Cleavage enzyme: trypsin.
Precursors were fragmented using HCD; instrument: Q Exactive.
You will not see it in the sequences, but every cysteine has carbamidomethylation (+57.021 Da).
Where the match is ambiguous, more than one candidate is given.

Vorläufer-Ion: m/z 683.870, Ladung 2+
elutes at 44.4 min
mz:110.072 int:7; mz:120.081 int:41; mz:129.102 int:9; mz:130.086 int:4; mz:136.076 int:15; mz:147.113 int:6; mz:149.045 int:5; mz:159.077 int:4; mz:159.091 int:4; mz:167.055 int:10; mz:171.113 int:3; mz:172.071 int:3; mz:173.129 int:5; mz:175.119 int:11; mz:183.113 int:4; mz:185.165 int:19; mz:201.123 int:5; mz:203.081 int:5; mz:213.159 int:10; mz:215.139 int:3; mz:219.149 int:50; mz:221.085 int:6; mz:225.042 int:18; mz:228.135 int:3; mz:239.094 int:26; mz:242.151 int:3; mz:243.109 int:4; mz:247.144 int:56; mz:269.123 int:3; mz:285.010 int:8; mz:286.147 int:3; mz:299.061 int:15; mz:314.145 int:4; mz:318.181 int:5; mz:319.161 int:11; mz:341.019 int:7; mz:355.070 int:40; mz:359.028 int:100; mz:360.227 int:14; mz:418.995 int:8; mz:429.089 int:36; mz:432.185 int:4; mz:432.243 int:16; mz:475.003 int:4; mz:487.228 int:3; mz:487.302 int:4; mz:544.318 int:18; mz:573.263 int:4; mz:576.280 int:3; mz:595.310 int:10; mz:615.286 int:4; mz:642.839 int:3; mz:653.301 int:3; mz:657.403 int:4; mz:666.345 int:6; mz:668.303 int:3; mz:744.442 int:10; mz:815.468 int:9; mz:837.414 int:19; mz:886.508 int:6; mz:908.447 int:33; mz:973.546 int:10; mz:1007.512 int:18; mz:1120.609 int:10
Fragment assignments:
mz,ion
247.144,b2
219.149,a2
120.081,imm F
908.447,y9
837.414,y8
1007.512,y10
432.243,y4
136.076,imm Y
360.227,b3
319.161,y3
1120.609,y11
595.310,y5
129.102,y1-H2O
147.113,y1
666.345,y6
243.109,internal AGN
130.086,y1-NH3
314.145,internal AGNA
228.135,internal VAG
Call: FVIVAGNAYLGDK
Confidence in the match: firm, 99%
Competing matches: none found
PTMs: none
Elemental formula: C64H99N15O18
Theoretical neutral mass: 1365.7293 Da
Cleavages seen: 9 of 12
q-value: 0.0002
Observed mass: 1365.725 Da